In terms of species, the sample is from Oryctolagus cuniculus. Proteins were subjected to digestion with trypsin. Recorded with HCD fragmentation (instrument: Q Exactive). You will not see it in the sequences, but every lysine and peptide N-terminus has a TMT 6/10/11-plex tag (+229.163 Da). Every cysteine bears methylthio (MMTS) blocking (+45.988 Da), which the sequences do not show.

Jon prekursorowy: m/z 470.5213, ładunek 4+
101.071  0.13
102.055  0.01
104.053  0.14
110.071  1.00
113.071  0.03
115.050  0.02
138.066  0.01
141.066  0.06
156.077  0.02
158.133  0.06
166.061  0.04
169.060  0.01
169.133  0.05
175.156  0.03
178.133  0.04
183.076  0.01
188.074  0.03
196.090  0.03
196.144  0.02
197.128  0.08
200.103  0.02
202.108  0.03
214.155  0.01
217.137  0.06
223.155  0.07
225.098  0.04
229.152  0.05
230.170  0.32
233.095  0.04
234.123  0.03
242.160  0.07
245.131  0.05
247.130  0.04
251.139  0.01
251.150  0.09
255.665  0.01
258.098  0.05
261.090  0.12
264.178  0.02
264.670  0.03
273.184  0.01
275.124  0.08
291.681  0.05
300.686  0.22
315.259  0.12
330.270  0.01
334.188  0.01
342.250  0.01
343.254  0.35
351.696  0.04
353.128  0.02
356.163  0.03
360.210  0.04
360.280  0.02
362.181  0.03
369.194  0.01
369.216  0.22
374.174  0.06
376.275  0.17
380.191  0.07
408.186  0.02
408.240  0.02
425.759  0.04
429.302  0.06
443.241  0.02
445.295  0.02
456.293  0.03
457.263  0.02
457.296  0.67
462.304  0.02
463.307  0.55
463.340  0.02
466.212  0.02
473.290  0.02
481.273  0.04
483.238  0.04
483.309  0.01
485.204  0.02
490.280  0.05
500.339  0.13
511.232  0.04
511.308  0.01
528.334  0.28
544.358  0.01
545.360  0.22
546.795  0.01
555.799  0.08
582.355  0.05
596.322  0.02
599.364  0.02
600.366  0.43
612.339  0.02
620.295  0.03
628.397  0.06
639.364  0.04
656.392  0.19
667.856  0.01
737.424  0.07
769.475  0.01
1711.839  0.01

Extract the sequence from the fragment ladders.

Given a precursor m/z of 470.5213 and a charge of 4+, the neutral mass equals 1878.056 Da.

y series, C-terminal residue first, counted from water plus a proton (19.018):
y1 376.275: +357.257 = K(+229.16)
y2 463.307: +87.032 = S
y3 600.366: +137.059 = H
y4 737.424: +137.058 = H
From the last y ion to the intact peptide (MH+): 1141.64 = a gap that this step does not resolve

b ladder, starting at 1.007 for a proton, read from the N-terminus:
b1 343.254: +342.247 = L/I with the terminal +229.16
b2 457.296: +114.042 = N
b3 528.334: +71.038 = A
b4 656.392: +128.058 = Q
b5 769.475: +113.083 = L/I

Between the cleavages of b 769.475 and y 737.424, by the precursor mass: 373.17 = a gap that this step does not resolve

Reading, N- to C-terminus: LNAQL(373.17 Da)HHSK (unresolved stretches are given as masses). Read L as L or I.

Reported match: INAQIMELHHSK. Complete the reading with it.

MEL accounts for the 373.17 gap (calc. 373.167).
Whole peptide: calculated 1878.055 Da, measured 1878.056.

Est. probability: 99%
Labelled peaks:
y1: 376.275
y2: 463.307
y3: 600.366
y3++: 300.686
y4: 737.424
y4++: 369.216
y5++: 425.759
y6++: 490.280
y7++: 555.799
y8++: 612.339
b1: 343.254
b2: 457.296
b3: 528.334
b4: 656.392
b5: 769.475
y2-H2O: 445.295
y2-H2O++: 223.155
y3-H2O: 582.355
y3-H2O++: 291.681
y4-H2O++: 360.210
y6-H2O++: 481.273
y7-H2O++: 546.795
y9-NH3++: 667.856
b3-NH3: 511.308
b4-NH3: 639.364
a1: 315.259
a2: 429.302
a3: 500.339
a4: 628.397
int AQ: 200.103
int IM-CO: 217.137
int HS: 225.098
int ME-CO: 233.095
int IM: 245.131
int HH-CO: 247.130
int LH: 251.150
int ME: 261.090
int HH: 275.124
int IME-H2O: 356.163
int ELH-H2O: 362.181
int IME: 374.174
int ELH: 380.191
int MELH: 511.232
Q immonium: 101.071
E immonium: 102.055
M immonium: 104.053
H immonium: 110.071
cleaved tag: 230.170